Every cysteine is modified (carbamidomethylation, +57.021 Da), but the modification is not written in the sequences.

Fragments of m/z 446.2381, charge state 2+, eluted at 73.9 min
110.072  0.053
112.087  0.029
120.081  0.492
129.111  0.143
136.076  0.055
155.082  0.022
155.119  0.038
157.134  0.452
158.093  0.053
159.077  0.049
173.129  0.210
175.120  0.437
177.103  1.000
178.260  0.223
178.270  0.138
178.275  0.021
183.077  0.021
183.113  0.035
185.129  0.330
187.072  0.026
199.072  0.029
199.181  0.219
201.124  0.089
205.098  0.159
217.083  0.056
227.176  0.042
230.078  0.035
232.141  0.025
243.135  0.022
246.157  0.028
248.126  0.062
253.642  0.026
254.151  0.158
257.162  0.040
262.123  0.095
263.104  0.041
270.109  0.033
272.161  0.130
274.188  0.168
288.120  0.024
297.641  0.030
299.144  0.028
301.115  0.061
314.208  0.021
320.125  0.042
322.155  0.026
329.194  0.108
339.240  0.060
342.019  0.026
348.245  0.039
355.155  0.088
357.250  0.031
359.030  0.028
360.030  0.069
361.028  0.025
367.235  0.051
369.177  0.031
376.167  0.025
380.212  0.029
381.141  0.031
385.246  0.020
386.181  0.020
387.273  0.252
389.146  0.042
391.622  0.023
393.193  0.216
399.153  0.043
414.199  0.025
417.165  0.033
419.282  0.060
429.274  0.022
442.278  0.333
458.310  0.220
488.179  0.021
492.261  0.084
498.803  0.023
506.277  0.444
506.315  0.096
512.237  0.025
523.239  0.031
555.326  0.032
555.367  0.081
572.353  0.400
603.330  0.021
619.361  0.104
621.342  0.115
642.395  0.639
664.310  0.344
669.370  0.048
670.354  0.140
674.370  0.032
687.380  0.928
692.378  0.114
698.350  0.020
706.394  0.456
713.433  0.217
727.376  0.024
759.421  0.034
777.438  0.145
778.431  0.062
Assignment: GFDNALVR
Match confidence: 99%
Modifications: none
Chemical formula: C39H62N12O12
Mass error: +0.7 ppm
Bond coverage: 6 of 7
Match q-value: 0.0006
Protein: Probable branched-chain-amino-acid aminotransferase (ilvE1, Q2KAZ1)
Location: 176-183
Taxon: Rhizobium etli
Observed mass: 890.462 Da
Order taken from the database: G1-F2
Assignments: 112.087 immonium R-NH3 | 120.081 immonium F | 158.093 y1-NH3 | 175.120 y1 | 177.103 a2 | 205.098 b2 | 257.162 y2-NH3 | 274.188 y2 | 301.115 int. DNA | 320.125 b3 | 387.273 y3 | 414.199 int. DNAL | 458.310 y4 | 488.179 b5-NH3 | 555.326 y5-NH3 | 572.353 y5 | 669.370 y6-H2O | 670.354 y6-NH3 | 687.380 y6

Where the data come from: Taxonomy: Rhizobium etli CFN 42. Conditions of this sample: strain: CFN42; material: free-living cells; setting: free-living culture; time: 6 h growth; medium: minimal medium with ammonium chloride and succinate. enzyme=trypsin. The measurements used LTQ as the mass spectrometer and HCD for fragmentation.